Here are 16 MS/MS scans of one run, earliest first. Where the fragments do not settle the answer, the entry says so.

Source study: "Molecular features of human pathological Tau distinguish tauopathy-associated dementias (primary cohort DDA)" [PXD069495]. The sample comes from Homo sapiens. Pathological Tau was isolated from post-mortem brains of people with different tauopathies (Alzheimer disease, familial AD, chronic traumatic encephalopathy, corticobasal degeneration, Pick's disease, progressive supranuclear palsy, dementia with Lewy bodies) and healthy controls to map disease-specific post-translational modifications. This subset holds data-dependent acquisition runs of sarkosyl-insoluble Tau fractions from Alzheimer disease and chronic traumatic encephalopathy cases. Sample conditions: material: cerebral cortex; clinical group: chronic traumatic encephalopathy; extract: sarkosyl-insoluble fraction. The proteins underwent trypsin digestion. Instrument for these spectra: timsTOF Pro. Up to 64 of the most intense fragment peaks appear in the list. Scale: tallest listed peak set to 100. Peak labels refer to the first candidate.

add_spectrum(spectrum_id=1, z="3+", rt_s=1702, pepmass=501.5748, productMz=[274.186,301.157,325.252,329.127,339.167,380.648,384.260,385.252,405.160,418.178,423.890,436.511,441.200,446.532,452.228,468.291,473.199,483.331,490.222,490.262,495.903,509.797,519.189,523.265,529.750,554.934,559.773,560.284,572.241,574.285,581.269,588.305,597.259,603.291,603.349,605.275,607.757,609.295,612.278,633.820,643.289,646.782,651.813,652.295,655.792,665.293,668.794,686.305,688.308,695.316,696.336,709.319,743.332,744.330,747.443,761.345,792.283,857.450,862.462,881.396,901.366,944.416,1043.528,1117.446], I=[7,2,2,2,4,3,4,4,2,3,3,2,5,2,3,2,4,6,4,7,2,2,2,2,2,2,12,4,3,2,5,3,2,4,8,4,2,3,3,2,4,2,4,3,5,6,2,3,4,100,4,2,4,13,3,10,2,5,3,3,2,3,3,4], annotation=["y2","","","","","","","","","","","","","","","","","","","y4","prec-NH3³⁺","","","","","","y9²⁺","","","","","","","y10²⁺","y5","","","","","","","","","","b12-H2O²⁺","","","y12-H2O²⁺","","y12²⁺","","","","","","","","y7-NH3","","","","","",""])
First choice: IDS[Dehydrated]SDEDRISEVR
Conf.: 45%
Other possibilities: ID[Dehydrated]SSDEDRISEVR - 40%
The fragments leave the site open.
Source protein: Synaptojanin-1 (SYNJ1, O43426)

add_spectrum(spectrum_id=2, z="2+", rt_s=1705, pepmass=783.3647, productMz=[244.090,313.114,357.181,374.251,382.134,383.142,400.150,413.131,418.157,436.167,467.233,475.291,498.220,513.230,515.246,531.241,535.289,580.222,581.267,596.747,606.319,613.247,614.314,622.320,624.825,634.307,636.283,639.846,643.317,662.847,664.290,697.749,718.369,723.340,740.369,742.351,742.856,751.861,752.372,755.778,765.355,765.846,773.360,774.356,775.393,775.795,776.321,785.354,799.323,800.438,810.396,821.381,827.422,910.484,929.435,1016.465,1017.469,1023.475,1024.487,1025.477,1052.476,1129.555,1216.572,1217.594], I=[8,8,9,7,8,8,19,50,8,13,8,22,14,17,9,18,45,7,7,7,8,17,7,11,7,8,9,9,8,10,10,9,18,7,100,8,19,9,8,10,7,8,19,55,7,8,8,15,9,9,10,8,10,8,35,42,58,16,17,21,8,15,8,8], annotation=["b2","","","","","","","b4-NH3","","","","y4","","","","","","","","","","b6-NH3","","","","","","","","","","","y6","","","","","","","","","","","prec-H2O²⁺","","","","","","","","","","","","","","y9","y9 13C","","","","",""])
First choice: QN[Deamidated]ADISAM[Oxidation]QDTINK
Conf.: 30%

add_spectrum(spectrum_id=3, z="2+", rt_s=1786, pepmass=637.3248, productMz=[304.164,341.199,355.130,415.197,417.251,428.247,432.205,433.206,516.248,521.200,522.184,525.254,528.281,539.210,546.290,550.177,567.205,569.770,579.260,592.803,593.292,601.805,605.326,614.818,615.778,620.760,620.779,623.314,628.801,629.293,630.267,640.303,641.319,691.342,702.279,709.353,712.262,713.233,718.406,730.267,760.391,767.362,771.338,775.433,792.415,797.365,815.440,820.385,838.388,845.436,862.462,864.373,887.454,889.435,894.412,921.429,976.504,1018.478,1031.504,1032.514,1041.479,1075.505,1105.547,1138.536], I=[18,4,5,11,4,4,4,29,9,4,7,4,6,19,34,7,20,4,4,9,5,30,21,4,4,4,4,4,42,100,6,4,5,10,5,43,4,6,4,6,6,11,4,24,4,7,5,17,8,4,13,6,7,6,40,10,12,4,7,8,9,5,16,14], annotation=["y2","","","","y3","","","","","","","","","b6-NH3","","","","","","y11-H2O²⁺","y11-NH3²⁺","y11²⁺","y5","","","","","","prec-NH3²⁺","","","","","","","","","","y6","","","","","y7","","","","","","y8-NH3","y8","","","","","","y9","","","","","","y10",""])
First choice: APENSGISTLER
Conf.: 99%
Calculated monoisotopic mass: 1272.6310 Da; Precursor error: +3.2 ppm; Matched intensity: 29%; Source protein: FERM, ARHGEF and pleckstrin domain-containing protein 1 (FARP1, Q9Y4F1); Termini: one end was not made by the enzyme

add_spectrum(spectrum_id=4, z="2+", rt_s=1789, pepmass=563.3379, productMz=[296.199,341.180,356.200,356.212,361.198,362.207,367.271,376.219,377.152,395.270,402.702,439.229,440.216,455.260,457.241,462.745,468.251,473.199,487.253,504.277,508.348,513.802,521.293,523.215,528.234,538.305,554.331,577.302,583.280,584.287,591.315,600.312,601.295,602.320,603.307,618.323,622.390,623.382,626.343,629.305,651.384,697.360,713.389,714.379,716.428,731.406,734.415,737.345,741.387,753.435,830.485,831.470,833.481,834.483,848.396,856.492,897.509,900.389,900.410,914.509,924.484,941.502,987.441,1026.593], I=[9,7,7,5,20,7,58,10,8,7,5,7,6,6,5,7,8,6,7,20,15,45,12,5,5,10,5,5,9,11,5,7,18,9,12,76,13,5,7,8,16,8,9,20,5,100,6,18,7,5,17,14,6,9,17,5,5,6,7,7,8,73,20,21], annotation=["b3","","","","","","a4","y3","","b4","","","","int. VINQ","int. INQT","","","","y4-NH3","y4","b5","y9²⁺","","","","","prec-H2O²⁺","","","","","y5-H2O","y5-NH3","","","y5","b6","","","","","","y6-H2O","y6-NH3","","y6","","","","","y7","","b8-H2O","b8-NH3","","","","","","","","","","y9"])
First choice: VLT[Dehydrated]VINQTQK
Conf.: 85%
Calculated monoisotopic mass: 1124.6554 Da; Precursor error: +5.2 ppm; Matched intensity: 53%; Source protein: Large ribosomal subunit protein uL29 (RPL35, P42766)

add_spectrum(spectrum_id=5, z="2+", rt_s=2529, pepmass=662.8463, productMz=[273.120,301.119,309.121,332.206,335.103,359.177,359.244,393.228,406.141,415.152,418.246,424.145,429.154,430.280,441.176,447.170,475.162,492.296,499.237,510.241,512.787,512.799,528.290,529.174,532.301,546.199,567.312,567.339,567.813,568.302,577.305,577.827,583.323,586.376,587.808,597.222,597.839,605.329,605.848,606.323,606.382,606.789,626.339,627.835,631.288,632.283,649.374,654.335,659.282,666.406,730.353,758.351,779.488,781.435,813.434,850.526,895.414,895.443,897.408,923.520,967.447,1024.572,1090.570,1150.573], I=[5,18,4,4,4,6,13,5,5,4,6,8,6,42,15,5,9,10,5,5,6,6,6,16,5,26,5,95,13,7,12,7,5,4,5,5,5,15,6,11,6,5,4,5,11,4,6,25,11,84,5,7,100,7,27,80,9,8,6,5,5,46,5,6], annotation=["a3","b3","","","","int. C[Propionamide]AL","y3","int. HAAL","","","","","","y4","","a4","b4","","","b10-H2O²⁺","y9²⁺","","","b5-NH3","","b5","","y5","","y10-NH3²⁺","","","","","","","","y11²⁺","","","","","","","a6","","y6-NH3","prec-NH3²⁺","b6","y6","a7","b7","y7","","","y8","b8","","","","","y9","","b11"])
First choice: N[Deamidated]GQC[Propionamide]ALVHAALR
Conf.: 98%
Calculated monoisotopic mass: 1323.6718 Da; Precursor error: +4.7 ppm; Matched intensity: 72%; Source protein: Protein TANC2 (TANC2, Q9HCD6)

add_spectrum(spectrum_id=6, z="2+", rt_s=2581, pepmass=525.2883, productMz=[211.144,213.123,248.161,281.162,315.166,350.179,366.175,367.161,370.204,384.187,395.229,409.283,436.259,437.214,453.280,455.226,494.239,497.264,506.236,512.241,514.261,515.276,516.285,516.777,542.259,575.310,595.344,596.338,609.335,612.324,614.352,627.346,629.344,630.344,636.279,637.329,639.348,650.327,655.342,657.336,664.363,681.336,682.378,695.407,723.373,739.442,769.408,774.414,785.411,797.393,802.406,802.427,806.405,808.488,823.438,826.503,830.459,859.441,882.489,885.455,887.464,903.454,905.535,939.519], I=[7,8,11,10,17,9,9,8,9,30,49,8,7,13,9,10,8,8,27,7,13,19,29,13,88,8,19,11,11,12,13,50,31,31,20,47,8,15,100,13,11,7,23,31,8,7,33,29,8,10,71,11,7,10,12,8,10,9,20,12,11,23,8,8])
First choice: no reliable match

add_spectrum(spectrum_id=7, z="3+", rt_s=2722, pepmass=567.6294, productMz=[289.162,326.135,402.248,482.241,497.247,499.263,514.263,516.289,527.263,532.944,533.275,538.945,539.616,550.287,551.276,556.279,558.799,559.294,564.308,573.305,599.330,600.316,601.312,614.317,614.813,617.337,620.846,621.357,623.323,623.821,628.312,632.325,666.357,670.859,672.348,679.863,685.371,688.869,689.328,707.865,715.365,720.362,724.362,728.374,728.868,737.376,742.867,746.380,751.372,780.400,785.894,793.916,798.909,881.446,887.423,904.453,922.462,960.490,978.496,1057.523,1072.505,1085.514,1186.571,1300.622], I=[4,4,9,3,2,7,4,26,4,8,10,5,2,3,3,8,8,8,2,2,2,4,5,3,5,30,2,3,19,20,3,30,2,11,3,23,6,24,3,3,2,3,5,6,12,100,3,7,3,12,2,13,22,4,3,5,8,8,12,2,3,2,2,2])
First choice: unassigned

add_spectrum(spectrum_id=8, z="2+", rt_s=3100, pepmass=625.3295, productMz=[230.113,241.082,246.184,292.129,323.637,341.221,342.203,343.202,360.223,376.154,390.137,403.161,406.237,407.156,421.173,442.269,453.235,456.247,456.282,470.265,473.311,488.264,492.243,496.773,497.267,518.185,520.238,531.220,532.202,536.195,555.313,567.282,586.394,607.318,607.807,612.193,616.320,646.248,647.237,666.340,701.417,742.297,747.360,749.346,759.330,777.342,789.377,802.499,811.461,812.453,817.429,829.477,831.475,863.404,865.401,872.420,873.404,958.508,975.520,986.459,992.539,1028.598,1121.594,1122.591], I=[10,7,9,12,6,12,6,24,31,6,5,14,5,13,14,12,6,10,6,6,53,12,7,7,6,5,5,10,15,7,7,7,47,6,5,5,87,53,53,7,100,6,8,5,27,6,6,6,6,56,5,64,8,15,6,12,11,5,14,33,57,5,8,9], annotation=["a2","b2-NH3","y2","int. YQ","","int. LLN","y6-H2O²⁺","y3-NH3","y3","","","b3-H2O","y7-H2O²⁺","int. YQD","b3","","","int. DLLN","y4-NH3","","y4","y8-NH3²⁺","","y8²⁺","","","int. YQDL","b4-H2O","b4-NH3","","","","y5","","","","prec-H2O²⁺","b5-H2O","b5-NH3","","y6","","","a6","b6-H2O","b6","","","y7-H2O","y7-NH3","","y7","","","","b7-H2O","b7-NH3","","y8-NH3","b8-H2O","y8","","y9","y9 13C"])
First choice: QEYQDLLNVK
Conf.: 99%
Calculated monoisotopic mass: 1248.6350 Da; Precursor error: +7.5 ppm; Matched intensity: 84%; Source protein: Glial fibrillary acidic protein (GFAP, P14136); Termini: one end was not made by the enzyme

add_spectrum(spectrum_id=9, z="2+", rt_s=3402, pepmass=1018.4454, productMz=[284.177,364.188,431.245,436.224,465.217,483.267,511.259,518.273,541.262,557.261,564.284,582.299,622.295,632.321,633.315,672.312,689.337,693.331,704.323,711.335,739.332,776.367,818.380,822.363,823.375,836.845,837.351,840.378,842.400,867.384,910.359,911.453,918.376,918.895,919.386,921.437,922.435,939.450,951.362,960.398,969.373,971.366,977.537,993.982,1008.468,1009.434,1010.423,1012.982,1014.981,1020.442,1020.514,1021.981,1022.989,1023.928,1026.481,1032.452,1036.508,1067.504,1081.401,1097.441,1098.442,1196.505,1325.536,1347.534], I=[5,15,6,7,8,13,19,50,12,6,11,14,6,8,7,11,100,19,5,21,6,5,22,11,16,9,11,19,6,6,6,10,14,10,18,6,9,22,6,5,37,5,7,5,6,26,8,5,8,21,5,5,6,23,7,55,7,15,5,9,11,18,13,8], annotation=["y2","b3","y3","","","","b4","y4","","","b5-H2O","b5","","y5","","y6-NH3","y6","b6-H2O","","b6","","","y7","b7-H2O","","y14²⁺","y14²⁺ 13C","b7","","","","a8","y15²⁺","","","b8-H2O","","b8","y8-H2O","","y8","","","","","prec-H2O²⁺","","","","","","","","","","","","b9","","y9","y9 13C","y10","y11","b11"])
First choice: TVYFAEEVQC[Trioxidation]EGNSFHK
Conf.: 90%
Calculated monoisotopic mass: 2034.8629 Da; Precursor error: +6.5 ppm; Matched intensity: 62%; Source protein: Cysteine and glycine-rich protein 1 (CSRP1, P21291)

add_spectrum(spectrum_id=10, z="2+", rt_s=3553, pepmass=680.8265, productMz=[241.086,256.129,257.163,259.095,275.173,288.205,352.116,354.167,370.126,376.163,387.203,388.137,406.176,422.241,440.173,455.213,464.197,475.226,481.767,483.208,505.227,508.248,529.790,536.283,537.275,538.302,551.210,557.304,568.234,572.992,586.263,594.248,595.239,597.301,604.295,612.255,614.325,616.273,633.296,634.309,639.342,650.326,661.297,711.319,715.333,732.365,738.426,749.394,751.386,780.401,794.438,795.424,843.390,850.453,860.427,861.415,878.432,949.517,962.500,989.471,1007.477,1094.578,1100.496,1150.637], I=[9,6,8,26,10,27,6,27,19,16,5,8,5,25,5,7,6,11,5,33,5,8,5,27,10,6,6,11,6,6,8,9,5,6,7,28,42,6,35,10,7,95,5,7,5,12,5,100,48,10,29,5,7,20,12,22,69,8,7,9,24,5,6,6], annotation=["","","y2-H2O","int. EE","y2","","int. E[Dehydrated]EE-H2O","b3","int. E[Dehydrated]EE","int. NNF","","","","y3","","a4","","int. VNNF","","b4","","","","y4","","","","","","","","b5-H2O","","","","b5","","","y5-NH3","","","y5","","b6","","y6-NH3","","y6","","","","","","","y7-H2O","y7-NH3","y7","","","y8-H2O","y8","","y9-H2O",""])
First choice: ELE[Dehydrated]EEVNNFQK
Conf.: 75%
Other possibilities: E[Dehydrated]LEEEVNNFQK - 10%
The fragments leave the site open.
Source protein: Septin-11 (SEPTIN11, Q9NVA2)

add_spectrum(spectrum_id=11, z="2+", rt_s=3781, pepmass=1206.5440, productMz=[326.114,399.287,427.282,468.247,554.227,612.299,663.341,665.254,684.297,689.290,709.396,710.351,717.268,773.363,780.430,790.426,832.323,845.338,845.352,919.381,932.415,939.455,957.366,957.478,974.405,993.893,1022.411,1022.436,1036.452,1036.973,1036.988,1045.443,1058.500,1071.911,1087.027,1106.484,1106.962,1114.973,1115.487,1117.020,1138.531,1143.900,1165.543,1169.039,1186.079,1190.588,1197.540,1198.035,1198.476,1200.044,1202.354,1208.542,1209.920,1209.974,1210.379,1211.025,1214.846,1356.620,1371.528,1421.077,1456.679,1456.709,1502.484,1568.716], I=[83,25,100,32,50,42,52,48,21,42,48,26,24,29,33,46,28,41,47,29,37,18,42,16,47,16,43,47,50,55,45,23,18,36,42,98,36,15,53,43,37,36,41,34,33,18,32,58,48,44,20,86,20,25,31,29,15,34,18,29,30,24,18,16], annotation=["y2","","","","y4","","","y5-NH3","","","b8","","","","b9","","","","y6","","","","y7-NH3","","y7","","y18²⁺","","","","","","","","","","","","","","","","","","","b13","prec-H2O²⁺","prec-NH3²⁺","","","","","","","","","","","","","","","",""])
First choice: LAALGPEGAHGDTTFEYQDLC[Trioxidation]R
Conf.: 35%

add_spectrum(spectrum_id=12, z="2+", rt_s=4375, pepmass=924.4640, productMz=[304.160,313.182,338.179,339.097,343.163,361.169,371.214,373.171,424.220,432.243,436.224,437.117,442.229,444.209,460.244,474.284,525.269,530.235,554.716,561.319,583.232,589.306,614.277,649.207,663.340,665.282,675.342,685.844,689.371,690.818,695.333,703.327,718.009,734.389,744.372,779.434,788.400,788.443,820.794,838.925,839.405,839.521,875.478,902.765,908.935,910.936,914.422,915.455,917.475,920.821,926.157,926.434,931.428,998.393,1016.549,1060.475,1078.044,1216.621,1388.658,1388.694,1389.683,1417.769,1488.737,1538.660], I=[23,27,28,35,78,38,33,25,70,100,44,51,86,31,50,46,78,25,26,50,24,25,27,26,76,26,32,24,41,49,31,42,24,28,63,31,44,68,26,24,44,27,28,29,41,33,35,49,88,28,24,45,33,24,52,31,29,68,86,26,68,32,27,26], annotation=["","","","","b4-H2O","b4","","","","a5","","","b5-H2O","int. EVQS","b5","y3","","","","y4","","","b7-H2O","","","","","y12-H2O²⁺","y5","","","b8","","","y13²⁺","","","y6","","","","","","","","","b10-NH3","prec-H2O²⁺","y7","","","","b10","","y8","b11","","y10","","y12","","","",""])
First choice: TATSVN[Deamidated]GAEVEVQSWLR
Conf.: 90%
Calculated monoisotopic mass: 1846.9061 Da; Precursor error: +4.0 ppm; Matched intensity: 43%; Source protein: Stonin-2 (STON2, Q8WXE9)

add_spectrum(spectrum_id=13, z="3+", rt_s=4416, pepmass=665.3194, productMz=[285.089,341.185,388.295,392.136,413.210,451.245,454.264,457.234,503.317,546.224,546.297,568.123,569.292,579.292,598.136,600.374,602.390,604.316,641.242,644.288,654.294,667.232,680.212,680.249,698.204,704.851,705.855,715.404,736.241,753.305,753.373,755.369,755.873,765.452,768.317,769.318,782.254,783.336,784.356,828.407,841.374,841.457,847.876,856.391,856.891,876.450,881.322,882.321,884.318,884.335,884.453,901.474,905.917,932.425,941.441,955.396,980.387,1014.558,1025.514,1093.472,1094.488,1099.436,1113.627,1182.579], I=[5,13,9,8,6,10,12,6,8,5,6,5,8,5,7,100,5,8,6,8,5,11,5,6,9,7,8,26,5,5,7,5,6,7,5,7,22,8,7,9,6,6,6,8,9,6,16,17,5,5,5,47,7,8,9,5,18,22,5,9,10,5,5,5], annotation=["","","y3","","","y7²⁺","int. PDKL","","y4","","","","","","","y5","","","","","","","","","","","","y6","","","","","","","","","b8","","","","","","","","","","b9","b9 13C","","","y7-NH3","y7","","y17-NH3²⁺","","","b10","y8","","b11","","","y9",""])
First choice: IAVGSDADVVIWDPDKLK with an iron(III) ion in place of three protons (+52.911 Da); the site is not settled
Conf.: 40%

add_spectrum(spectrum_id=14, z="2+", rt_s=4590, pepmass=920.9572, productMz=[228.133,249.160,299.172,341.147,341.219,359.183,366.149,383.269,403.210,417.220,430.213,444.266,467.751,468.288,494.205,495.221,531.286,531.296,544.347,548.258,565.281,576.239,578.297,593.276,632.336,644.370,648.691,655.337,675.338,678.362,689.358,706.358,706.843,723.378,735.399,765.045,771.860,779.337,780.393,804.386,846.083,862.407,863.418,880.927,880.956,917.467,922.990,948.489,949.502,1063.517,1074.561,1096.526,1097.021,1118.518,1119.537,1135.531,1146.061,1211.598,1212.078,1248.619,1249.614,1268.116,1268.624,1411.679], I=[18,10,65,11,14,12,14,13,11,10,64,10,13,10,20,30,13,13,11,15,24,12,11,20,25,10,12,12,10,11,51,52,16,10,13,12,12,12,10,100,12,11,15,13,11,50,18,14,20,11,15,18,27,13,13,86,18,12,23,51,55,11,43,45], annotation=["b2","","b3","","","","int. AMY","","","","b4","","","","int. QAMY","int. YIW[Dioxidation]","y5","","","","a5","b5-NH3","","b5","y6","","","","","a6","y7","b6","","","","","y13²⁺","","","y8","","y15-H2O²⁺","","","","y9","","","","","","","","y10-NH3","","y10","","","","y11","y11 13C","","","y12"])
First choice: VQAMYIW[Dioxidation]IDGTGEGLR
Conf.: 90%
Calculated monoisotopic mass: 1839.8825 Da; Precursor error: +9.4 ppm; Matched intensity: 59%; Source protein: Glutamine synthetase (GLUL, P15104)

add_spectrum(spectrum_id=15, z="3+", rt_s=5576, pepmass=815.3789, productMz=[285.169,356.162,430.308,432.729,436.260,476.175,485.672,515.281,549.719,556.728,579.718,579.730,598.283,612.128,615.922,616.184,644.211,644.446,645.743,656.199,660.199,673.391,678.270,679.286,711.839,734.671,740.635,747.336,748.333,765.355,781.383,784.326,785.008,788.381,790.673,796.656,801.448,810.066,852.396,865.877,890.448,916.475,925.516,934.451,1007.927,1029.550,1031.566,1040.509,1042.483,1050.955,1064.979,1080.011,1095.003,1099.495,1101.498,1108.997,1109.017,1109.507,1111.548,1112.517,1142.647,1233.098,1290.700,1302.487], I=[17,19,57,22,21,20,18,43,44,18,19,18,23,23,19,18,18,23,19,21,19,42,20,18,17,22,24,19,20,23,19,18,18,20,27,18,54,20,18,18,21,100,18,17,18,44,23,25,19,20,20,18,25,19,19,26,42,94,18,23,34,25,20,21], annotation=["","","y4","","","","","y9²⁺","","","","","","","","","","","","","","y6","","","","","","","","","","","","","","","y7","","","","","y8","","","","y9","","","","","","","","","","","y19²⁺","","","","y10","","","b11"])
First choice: NLSNAEIC[Propionamide]SVFLLDQNELVAK plus an iron(III) ion in place of three protons (+52.911 Da), site not determined
Conf.: 40%

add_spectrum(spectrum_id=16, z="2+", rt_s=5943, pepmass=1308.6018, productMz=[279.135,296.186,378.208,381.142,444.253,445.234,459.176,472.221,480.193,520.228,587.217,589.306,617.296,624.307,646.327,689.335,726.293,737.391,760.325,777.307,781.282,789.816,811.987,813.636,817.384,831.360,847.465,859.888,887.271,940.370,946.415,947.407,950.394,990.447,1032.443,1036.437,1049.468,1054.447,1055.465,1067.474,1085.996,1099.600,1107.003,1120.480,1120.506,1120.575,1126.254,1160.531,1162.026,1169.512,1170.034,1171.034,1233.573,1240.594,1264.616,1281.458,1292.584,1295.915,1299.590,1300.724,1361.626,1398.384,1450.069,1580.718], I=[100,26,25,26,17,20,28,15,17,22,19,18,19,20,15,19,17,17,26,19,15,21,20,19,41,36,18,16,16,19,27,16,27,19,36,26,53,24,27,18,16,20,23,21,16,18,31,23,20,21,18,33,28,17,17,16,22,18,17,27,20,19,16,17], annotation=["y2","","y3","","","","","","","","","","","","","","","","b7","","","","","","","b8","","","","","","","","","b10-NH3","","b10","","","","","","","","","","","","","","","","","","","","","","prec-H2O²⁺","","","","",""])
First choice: VQEAAC[Propionamide]SAFATLEEEAC[Propionamide]TELVPY
Conf.: 60%